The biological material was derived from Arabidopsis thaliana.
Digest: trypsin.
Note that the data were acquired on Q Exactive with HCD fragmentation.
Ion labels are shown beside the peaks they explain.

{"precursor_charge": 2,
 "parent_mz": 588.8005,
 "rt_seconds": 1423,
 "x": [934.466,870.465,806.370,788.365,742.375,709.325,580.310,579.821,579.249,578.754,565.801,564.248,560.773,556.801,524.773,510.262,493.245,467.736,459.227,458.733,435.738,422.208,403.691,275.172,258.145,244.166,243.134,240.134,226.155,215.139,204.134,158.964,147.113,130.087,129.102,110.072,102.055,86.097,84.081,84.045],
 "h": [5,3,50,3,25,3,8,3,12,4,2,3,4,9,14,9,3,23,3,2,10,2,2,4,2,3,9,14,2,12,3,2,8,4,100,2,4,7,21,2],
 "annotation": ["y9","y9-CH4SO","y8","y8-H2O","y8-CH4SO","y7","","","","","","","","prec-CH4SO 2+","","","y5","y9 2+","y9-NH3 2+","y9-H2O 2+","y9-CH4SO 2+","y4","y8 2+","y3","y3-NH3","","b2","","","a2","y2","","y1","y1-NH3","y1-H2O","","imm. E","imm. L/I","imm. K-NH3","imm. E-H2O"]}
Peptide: LEKPSEAM(ox)AGK (99%)
Modifications: oxidation on M8
Calculated monoisotopic mass: 1175.5856 Da
Precursor error: +0.7 ppm
Share of listed intensity explained: 79%
Backbone bonds with an ion: 8 of 10